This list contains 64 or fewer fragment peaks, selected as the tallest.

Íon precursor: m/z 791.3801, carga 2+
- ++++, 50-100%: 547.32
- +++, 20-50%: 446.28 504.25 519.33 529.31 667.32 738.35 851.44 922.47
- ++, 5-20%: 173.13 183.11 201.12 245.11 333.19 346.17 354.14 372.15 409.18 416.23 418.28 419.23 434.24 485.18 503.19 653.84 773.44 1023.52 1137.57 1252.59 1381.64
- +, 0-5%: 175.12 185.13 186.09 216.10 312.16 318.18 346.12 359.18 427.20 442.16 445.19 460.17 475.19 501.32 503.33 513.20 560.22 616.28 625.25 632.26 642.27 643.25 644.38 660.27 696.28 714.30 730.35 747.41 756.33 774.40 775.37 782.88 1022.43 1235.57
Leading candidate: VTEDNTALAYGSGGAR
Est. probability: 99%
Also possible: none close
PTMs: none; Monoisotopic mass: 1580.7431 Da; Mass error: +1.6 ppm; Share of listed intensity explained: 37%; Backbone bonds with an ion: 10 of 15; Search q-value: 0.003; Source protein: Predicted thioesterase (SAMN02745218_00085, A0A1M4SCR7); Residues: 17-32; Order taken from the database: V1-T2, G11-A15
Peak assignments: 738.35 y8; 851.44 y9; 667.32 y7; 922.47 y10; 504.25 y6; 1023.52 y11; 419.23 internal ALAY; 1252.59 y13; 201.12 b2; 1137.57 y12; 1381.64 y14; 173.13 a2; 183.11 b2-H2O; 175.12 y1; 312.16 b3-H2O; 1235.57 y13-NH3; 460.17 internal TEDN; 642.27 b6-H2O; 714.30 b7-NH3; 445.19 b4; 643.25 b6-NH3; 186.09 internal GGA

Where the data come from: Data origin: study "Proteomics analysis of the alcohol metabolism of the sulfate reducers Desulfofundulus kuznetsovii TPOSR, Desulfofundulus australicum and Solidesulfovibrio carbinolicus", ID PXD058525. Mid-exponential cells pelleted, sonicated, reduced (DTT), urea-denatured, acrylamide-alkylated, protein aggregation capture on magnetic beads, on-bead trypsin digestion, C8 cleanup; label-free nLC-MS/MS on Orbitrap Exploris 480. Conditions of this sample: organism: Desulfofundulus kuznetsovii; strain: TPOSR; material: cells; genotype: wild type; treatment: electron donor: lactate (control); dose: 20 mM; time: mid-exponential phase; setting: 55 °C. The digest was prepared with trypsin. These are HCD spectra acquired on Orbitrap Exploris 480.